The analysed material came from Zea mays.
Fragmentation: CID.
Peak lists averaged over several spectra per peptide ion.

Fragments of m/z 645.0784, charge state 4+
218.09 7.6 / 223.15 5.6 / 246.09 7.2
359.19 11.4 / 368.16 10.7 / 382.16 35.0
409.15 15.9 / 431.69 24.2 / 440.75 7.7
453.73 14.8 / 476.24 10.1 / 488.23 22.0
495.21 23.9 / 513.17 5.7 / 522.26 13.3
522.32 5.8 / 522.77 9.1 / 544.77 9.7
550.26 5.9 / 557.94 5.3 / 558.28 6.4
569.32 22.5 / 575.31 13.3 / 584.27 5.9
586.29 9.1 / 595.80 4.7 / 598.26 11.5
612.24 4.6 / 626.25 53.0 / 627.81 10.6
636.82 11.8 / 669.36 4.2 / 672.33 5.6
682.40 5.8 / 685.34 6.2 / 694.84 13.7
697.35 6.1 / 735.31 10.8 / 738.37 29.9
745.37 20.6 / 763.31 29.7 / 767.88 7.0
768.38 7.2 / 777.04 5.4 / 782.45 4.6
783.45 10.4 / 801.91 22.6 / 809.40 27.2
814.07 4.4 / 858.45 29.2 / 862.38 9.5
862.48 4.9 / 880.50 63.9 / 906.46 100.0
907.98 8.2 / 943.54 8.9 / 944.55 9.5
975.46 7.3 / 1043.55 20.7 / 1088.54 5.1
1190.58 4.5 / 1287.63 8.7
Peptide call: HIEDMHVLITTPFHPAYVTAER
Conf.: 99%
Also possible: none in contention
Molecular formula: C117H177N31O33S | Cleavages seen: 16 of 21 | Order taken from the database: I2-D4, T19-R22
Ions assigned:
218.09 7.6 = unknown / 223.15 5.6 = a2 / 246.09 7.2 = unknown
359.19 11.4 = unknown / 368.16 10.7 = unknown / 382.16 35.0 = b6++
409.15 15.9 = unknown / 431.69 24.2 = b7++ / 440.75 7.7 = unknown
453.73 14.8 = y8++ / 476.24 10.1 = y4 / 488.23 22.0 = b8++
495.21 23.9 = b4 / 513.17 5.7 = internal EDMH / 522.26 13.3 = y9++
522.32 5.8 = unknown / 522.77 9.1 = y9++ M+1 / 544.77 9.7 = b9++
550.26 5.9 = unknown / 557.94 5.3 = b14+++ / 558.28 6.4 = y5-NH3
569.32 22.5 = unknown / 575.31 13.3 = y5 / 584.27 5.9 = unknown
586.29 9.1 = b10-H2O++ / 595.80 4.7 = y10++ / 598.26 11.5 = a5
612.24 4.6 = unknown / 626.25 53.0 = b5 / 627.81 10.6 = unknown
636.82 11.8 = b11-H2O++ / 669.36 4.2 = unknown / 672.33 5.6 = unknown
682.40 5.8 = unknown / 685.34 6.2 = b12-H2O++ / 694.84 13.7 = y12++
697.35 6.1 = unknown / 735.31 10.8 = a6 / 738.37 29.9 = y6
745.37 20.6 = y13++ / 763.31 29.7 = b6 / 767.88 7.0 = b13++
768.38 7.2 = b13++ M+1 / 777.04 5.4 = unknown / 782.45 4.6 = unknown
783.45 10.4 = unknown / 801.91 22.6 = y14++ / 809.40 27.2 = y7
814.07 4.4 = y21+++ / 858.45 29.2 = y15++ / 862.38 9.5 = b7
862.48 4.9 = unknown / 880.50 63.9 = unknown / 906.46 100.0 = y8
907.98 8.2 = y16++ / 943.54 8.9 = unknown / 944.55 9.5 = unknown
975.46 7.3 = b8 / 1043.55 20.7 = unknown / 1088.54 5.1 = b9
1190.58 4.5 = y10 / 1287.63 8.7 = y11